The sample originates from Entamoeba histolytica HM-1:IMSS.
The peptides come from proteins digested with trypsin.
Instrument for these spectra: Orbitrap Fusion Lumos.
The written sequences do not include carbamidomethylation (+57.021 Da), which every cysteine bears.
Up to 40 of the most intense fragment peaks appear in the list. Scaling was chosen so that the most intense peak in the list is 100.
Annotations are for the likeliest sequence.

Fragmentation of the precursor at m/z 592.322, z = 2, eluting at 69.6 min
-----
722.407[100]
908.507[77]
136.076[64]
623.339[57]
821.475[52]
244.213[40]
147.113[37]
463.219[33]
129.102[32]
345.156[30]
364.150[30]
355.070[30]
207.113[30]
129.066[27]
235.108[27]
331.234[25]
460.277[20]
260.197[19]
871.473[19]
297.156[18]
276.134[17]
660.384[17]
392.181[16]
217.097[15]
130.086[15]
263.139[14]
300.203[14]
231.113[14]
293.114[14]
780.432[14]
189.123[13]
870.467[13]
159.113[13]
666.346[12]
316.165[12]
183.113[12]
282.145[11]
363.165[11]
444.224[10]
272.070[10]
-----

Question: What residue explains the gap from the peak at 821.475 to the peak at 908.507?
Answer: A residue mass of 87.032, that of serine (S), matches the observed gap of 87.032.

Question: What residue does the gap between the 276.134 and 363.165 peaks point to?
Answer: Between the peaks lies a gap of 87.031, matching serine (S), for which the residue mass is 87.032.

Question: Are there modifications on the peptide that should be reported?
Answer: No modification to report.

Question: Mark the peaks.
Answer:
y1 +K 147.113
y2 +I 260.197
y3 +A 331.234
y4 +E 460.277
y5 +Y 623.339
y6 +V 722.407
y7 +V 821.475
y8 +S 908.507
b2 +GA 129.066
b3 +F 276.134
b4 +S 363.165
y1-H2O 129.102
y1-NH3 130.086
b4-H2O 345.156
b5-H2O 444.224
int(FS-CO) 207.113
int(FS-H2O) 217.097
int(FS) 235.108
int(VY) 263.139
int(YE) 293.114
int(YEA) 364.150
int(VYE) 392.181
int(VYEA) 463.219
immonium Y 136.076

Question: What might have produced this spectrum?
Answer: {"GAFSVVYEAIK": "99%"}

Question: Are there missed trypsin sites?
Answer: None present.